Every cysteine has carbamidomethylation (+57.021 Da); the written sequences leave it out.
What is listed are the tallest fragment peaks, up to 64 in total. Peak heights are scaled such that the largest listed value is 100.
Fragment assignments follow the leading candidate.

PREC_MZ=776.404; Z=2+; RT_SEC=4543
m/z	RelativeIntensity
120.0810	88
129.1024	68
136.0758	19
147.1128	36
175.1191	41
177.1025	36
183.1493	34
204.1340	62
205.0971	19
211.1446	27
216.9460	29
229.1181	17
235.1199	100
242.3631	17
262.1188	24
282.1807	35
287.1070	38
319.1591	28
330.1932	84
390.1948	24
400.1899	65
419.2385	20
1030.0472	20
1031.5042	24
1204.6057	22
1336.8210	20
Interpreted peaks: 129.1024 y1-H2O; 147.1128 y1; 183.1493 int(PL-CO); 204.1340 y2; 211.1446 int(PL); 229.1181 int(LD); 235.1199 b2; 282.1807 int(PLA); 319.1591 y3; 330.1932 b3-H2O; 390.1948 y4; 419.2385 b4; 1031.5042 b10-H2O; 1204.6057 y12
Peptide call: HPLAVSSLDELADGK (near certain)
Modifications: none
Molecular formula: C67H110N18O24
Calculated mass: 1550.7940 Da
Explained intensity: 58%
Backbone bonds with an ion: 7 of 14
Protein: 2-oxoglutarate dehydrogenase E1 component (sucA, B4ESQ9)
Position in protein: 785-799
Measured neutral mass: 1550.793 Da

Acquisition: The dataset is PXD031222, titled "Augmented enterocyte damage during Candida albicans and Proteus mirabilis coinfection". Species listed for the study: Candida albicans and Proteus mirabilis HI4320. Sample conditions: strain: HI4320; medium: KBM cell culture medium; treatment: none (unconditioned medium); time: 5 h. Digestion: trypsin. These spectra were measured on Q Exactive HF.